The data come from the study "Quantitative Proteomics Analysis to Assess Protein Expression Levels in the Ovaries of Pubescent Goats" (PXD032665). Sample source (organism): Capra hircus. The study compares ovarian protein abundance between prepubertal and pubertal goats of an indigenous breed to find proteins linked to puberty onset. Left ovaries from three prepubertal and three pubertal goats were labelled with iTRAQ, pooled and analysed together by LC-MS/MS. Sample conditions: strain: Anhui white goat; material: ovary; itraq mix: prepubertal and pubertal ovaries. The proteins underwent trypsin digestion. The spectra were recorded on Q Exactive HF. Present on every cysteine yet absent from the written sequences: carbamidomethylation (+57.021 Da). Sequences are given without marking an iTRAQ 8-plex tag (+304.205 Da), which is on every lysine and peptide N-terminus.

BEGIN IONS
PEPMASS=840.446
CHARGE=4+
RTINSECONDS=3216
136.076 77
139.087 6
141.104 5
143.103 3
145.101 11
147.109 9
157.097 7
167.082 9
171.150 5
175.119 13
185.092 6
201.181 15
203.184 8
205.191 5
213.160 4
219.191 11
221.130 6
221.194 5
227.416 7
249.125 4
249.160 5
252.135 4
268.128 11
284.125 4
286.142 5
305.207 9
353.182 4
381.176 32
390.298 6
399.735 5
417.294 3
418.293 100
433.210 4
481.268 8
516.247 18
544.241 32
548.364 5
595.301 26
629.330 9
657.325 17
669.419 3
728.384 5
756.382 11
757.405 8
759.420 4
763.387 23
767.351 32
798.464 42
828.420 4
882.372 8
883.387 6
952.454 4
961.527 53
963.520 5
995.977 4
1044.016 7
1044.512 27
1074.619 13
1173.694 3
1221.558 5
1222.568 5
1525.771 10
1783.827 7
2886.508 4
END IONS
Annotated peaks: 175.119: y1 | 595.301: y4 | 767.351: y6 | 882.372: y7 | 1525.771: y10 | 763.387: y10++ | 1044.016: y15++ | 418.293: b1 | 669.419: b4 | 798.464: b5 | 961.527: b6 | 1074.619: b7 | 1173.694: b8 | 390.298: a1 | 157.097: internal-PS-CO | 167.082: internal-PS-H2O | 185.092: internal-PS | 213.160: internal-IV | 221.130: internal-TF-CO | 249.125: internal-TF | 252.135: internal-PPG | 284.125: internal-PGE | 381.176: internal-PPGE | 433.210: internal-PSTF | 544.241: internal-PPGEY | 657.325: internal-PPGEYI | 136.076: imm Y
What it could be: {"LPPGEYIVVPSTFEPNKDGDFCIR": 0.99}
Modified residues: only the fixed ones
Theoretical neutral mass: 3357.7529 Da
Bond coverage: 12 of 23
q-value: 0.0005
Observed mass: 3357.755 Da